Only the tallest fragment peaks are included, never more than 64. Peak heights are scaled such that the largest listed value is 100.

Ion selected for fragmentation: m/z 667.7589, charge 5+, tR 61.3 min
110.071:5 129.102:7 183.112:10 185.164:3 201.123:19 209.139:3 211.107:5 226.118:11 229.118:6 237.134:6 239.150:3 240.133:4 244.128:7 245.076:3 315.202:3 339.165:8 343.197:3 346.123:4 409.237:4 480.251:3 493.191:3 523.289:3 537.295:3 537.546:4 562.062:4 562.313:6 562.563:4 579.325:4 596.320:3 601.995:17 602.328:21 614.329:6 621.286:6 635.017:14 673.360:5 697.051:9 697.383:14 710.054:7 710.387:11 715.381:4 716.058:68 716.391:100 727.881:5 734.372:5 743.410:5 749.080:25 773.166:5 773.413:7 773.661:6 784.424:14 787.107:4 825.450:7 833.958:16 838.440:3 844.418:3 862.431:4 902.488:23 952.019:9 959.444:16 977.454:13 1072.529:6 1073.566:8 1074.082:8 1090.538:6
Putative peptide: EVQKFTEDLVGSVVHVLSHRQELRGWTGK
Assignment confidence: 90%
Mods: none
Precursor mass error: -0.0 ppm
Intensity explained: 78%
Bonds covered: 12 of 28
Protein: MTOR-associated protein MEAK7 (MEAK7, Q6P9B6)
Protein positions: 125-153
Neutral mass: 3333.758 Da
Order not shown by the fragments: E1-V2, Q3-E7, S12-V13, S18-E22, L23-K29
Peak labels: y19+++ isotope 716.391, y19+++ 716.058, y20+++ 749.080, y15++ 902.488, y15+++ isotope 602.328, a2+ 201.123, y15+++ 601.995, y14++ 833.958, b8-H2O+ 959.444, y13++ 784.424, y18+++ isotope 697.383, y16+++ 635.017, b8+ 977.454, internal VGS-H2O 226.118, y16++ 952.019, y18+++ 697.051, b3-H2O+ 339.165, y1-H2O+ 129.102, y14-NH3++ 825.450, internal VGS 244.128, b2+ 229.118, b9-H2O+ 1072.529, internal VH 237.134, b5-H2O+ 614.329, b9+ 1090.538, b2-H2O+ 211.107, y12++ 727.881, imm. H 110.071, b6-H2O+ 715.381, b7+ 862.431, y7++ 409.237, internal TED 346.123, internal VGSV 343.197, b7-H2O+ 844.418, internal FTED 493.191, internal ED 245.076, y13+++ 523.289, internal VH-CO 209.139

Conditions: Organism(s): Homo sapiens. Digestion was done with trypsin. The peptide ions were fragmented by HCD.